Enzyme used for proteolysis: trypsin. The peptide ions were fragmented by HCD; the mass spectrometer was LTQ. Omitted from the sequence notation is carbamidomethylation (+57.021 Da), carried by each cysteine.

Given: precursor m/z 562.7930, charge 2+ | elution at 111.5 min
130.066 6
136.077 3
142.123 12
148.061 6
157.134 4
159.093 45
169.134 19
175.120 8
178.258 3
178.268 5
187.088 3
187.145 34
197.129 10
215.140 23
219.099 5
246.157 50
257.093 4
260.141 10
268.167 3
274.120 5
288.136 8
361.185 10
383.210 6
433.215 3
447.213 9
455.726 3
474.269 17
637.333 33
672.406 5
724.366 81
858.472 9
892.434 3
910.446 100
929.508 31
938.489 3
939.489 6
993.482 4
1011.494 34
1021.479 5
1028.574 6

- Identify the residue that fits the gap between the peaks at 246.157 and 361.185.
  A residue mass of 115.027, that of aspartate (D), matches the observed gap of 115.028.

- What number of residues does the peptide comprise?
  It contains 9 residues.

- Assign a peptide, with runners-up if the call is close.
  {"ITWSYIDAR": 0.99}

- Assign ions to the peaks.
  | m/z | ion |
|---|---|
| 910.45 | y7 |
| 724.37 | y6 |
| 246.16 | y2 |
| 159.09 | Imm-W |
| 1011.49 | y8 |
| 187.15 | a2 |
| 637.33 | y5 |
| 215.14 | b2 |
| 474.27 | y4 |
| 197.13 | b2-H2O |
| 361.19 | y3 |
| 260.14 | internal TW-CO |
| 447.21 | y7-NH3²⁺ |
| 288.14 | internal TW |
| 175.12 | y1 |
| 383.21 | b3-H2O |
| 274.12 | internal WS |
| 993.48 | y8-H2O |
| 892.43 | y7-H2O |
| 136.08 | Imm-Y |
| 455.73 | y7²⁺ |

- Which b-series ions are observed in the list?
  b2.

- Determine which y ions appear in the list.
  y1, y2, y3, y4, y5, y6, y7 and y8.

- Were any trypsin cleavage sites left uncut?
  The peptide contains none.